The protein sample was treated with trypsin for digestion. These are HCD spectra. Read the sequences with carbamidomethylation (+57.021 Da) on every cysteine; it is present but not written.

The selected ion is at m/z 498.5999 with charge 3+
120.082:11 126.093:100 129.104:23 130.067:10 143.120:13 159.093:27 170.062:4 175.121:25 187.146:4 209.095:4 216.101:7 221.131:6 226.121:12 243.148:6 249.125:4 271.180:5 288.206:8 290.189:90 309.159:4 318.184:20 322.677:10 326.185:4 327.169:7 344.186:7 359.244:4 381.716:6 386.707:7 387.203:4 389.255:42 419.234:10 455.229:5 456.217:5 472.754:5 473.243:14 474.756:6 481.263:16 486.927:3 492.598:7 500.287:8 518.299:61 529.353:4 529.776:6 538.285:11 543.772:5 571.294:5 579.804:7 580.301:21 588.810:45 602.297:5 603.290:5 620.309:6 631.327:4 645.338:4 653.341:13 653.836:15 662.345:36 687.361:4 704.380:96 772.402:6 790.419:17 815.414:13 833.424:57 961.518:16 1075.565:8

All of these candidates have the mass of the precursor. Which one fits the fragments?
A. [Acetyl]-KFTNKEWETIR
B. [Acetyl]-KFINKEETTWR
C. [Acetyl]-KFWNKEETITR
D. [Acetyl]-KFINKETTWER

Answer: A, [Acetyl]-KFTNKEWETIR. Series b and y, matched ions: 15 for A, 4 for B, 5 for C and 4 for D.

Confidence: probable
Ions assigned: 120.082 imm F, 143.120 a1, 159.093 imm W, 175.121 y1, 216.101 internal TN, 221.131 internal FT-CO, 243.148 internal NK, 249.125 internal FT, 271.180 y2-NH3, 288.206 y2, 290.189 a2, 318.184 b2, 322.677 b5-NH3 2+, 344.186 internal ETI, 386.707 b6-H2O 2+, 387.203 b6-NH3 2+, 389.255 y3, 419.234 b3, 472.754 y7-NH3 2+, 473.243 internal TNKE, 481.263 y7 2+, 492.598 precursor-H2O 3+, 500.287 y4-H2O, 518.299 y4, 529.776 y8-NH3 2+, 538.285 y8 2+, 579.804 y9-H2O 2+, 580.301 y9-NH3 2+, 588.810 y9 2+, 653.341 y10-H2O 2+, 653.836 y10-NH3 2+, 662.345 y10 2+, 704.380 y5, 772.402 b6-H2O, 790.419 b6, 815.414 y6-H2O, 833.424 y6, 961.518 y7, 1075.565 y8